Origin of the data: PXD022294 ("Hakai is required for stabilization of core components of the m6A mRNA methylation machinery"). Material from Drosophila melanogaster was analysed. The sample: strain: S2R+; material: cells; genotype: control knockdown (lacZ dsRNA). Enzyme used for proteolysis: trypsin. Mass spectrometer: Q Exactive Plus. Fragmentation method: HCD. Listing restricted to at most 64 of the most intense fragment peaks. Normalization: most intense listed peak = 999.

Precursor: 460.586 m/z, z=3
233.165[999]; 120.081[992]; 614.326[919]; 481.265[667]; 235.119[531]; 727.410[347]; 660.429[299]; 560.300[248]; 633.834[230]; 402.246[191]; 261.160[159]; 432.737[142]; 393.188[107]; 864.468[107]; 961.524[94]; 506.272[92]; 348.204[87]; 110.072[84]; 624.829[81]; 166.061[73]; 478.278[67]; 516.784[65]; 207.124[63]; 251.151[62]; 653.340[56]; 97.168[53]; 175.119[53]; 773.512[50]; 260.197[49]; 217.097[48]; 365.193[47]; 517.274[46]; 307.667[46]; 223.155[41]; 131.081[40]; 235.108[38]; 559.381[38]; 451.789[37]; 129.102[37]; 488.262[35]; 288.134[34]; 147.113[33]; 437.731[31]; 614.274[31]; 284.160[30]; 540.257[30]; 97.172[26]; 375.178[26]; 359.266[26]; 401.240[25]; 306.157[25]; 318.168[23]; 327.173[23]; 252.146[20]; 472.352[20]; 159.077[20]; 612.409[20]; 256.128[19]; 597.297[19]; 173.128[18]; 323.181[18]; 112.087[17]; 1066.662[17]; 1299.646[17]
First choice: LFSAPHLPDLNR, very strong, 99%
Modified residues: none
Molecular formula: C63H98N18O17
Share of listed intensity explained: 84%
Bonds covered: 10 of 11
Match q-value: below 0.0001
Residues whose order the peaks leave open: L10-N11
Peak identities: {"immonium H": 110.072, "immonium R-17": 112.087, "immonium F": 120.081, "internal-SA-28": 131.081, "internal-SA": 159.077, "y(1)": 175.119, "internal-PH-28": 207.124, "internal-FS-18": 217.097, "internal-HL-28": 223.155, "a(2)": 233.165, "internal-FS": 235.108, "internal-PH": 235.119, "internal-HL": 251.151, "internal-SAP": 256.128, "b(2)": 261.160, "internal-APH": 306.157, "y(5)(2+)": 307.667, "b(6)-18(2+)": 318.168, "b(6)(2+)": 327.173, "internal-PHL": 348.204, "internal-SAPH": 393.188, "y(3)": 402.246, "y(7)(2+)": 432.737, "y(8)(2+)": 481.265, "y(9)(2+)": 516.784, "y(4)": 517.274, "y(10)(2+)": 560.300, "y(5)-17": 597.297, "y(5)": 614.326, "y(11)-18(2+)": 624.829, "y(11)(2+)": 633.834, "b(6)": 653.340, "y(6)": 727.410, "y(7)": 864.468, "y(8)": 961.524}